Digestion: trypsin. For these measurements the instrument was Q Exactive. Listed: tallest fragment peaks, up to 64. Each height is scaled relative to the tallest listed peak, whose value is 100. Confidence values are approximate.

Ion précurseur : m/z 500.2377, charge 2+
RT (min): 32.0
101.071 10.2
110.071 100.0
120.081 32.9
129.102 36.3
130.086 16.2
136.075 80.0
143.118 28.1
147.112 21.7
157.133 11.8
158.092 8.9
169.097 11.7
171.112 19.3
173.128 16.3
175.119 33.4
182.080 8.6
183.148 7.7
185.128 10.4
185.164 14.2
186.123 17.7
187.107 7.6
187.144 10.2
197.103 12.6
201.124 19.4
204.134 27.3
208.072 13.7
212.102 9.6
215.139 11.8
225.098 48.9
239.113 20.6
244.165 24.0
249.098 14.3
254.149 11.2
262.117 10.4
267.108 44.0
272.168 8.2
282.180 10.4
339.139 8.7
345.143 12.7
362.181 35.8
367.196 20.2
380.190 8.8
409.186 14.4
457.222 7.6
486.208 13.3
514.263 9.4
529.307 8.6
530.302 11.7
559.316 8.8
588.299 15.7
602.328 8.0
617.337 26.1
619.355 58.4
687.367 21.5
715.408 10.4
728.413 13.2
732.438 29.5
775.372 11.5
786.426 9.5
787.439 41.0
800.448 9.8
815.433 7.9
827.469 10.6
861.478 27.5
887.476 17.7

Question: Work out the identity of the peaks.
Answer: {"110.071": "imm H", "120.081": "imm F", "129.102": "y1-H2O", "130.086": "y1-NH3", "136.075": "imm Y", "147.112": "y1", "186.123": "y2-H2O", "187.107": "y2-NH3", "197.103": "a2", "204.134": "y2", "225.098": "b2", "339.139": "b3", "367.196": "y3", "409.186": "int NFF", "486.208": "b4", "514.263": "y4", "775.372": "y6"}

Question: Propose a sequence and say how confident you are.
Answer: SHNFFYGK
Estimated confidence: 99%

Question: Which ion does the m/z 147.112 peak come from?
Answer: m/z 147.112 corresponds to y1, i.e. the last residue (K), charge 1+.

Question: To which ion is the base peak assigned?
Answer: m/z 110.071 is identified as imm H, representing the immonium ion of histidine.

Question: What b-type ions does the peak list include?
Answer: b2, b3 and b4.

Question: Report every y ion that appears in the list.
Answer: y1, y2, y3, y4 and y6.